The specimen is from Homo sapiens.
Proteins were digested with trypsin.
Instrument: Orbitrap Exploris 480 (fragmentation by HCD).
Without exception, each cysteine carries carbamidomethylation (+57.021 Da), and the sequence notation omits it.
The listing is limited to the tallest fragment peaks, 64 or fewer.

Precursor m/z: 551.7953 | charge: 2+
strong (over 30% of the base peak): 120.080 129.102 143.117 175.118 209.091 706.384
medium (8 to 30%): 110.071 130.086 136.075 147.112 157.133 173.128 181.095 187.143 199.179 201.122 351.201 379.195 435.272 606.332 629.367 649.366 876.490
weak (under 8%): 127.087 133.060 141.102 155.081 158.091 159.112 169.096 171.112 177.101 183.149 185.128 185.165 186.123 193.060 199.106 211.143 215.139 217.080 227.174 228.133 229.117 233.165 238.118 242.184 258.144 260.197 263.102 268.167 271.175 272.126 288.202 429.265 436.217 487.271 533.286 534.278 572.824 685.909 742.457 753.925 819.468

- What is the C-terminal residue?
  R = arginine.

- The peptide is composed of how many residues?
  Peptide length = 10 residues.

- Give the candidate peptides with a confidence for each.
  EPGLGVDFIR
Est. probability: 99%

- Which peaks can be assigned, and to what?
  y6 (706.384), int. GL-CO (143.117), imm F (120.080), y1 (175.118), b2-H2O (209.091), y8 (876.490), y3 (435.272), y5 (649.366), b4-H2O (379.195), int. PG (155.081), b5-H2O (436.217), y7 (819.468), int. GL (171.112), a2 (199.106), int. GLG (228.133), int. PG-CO (127.087), y1-NH3 (158.091), y2 (288.202), int. DF (263.102), y9^2 (487.271), y2-NH3 (271.175)